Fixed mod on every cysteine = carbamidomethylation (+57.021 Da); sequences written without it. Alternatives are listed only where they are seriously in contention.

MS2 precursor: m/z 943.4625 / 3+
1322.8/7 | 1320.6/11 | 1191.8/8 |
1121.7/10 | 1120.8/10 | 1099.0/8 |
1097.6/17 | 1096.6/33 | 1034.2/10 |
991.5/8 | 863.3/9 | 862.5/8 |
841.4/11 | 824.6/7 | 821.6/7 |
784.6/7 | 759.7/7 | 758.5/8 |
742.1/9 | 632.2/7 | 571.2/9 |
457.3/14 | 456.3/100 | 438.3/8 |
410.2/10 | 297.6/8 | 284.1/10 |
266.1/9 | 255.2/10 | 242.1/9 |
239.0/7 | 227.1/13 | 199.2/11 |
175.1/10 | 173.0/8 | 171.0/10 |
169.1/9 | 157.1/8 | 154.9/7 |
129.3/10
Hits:
1) VAAISVAHLEEAEEGPEPASNGVDPSPR (high, 90%)
Chemical formula: C120H190N34O45 | Monoisotopic mass: 2827.3624 Da | Explained intensity: 60% | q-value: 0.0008 | Protein match: calcium/calmodulin-dependent protein kinase (Camkk1, A0A8I5YBZ4) | Residues: 20-47
Fragment ions: 456.3 is y4, 1096.6 is y11, 1097.6 is y11 iso1, 457.3 is y4 iso1, 1320.6 is b13, 841.4 is y8, 175.1 is y1, 171.0 is b2, 255.2 is y2-17, 242.1 is b3, 571.2 is y5, 863.3 is y25(3+), 862.5 is b9, 991.5 is b10, 157.1 is y1-18, 1191.8 is b12, 438.3 is y4-18, 1322.8 is y13

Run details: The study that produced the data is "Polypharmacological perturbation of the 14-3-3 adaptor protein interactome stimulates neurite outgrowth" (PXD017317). Sample origin: Rattus norvegicus. Experimental condition: material: cortical neuron lysate; time: 7 days in vitro; extract: GST-14-3-3 epsilon pull-down. The peptides result from digestion with trypsin. Spectrometer: Orbitrap Fusion. Fragment m/z values are accurate only to about 0.5.